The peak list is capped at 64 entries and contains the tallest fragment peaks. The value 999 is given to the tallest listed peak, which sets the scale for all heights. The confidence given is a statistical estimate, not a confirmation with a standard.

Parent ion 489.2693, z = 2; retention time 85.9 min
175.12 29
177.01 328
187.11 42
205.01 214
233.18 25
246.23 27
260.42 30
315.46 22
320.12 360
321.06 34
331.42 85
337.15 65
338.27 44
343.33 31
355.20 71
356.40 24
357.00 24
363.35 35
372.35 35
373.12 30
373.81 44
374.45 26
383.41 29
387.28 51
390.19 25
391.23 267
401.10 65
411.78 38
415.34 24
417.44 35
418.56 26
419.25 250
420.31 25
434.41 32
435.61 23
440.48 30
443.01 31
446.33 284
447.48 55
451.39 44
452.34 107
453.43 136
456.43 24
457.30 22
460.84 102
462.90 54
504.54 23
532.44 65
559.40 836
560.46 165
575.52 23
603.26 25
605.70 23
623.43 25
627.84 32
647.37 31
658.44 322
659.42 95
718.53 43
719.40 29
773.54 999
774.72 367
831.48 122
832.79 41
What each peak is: 177.01 (a2+); 187.11 (b2-H2O+); 205.01 (b2+); 320.12 (b3+); 331.42 (y3+); 391.23 (a4+); 419.25 (b4+); 420.31 (b4+ 13C); 446.33 (y4+); 447.48 (y4+ 13C); 460.84 (y8++); 532.44 (b5+); 559.40 (y5+); 560.46 (y5+ 13C); 647.37 (b6+); 658.44 (y6+); 659.42 (y6+ 13C); 718.53 (b7+); 773.54 (y7+); 774.72 (y7+ 13C); 831.48 (b8+)
Match: GFDVIDAIK
Est. probability: 0.99
Next best: none
Modified residues: none
Chemical formula: C45H72N10O14
Cleavages seen: 8 of 8
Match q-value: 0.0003
Precursor neutral mass: 976.524 Da

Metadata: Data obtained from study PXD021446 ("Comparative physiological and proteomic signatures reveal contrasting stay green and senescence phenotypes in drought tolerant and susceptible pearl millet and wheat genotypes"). The study covers Triticum aestivum and [Pennisetum] glaucum subsp. monodii. Digestion protease: trypsin. The instrument was LTQ Orbitrap Elite, and the fragmentation method was CID. Expect fragment mass errors of up to 0.5 m/z.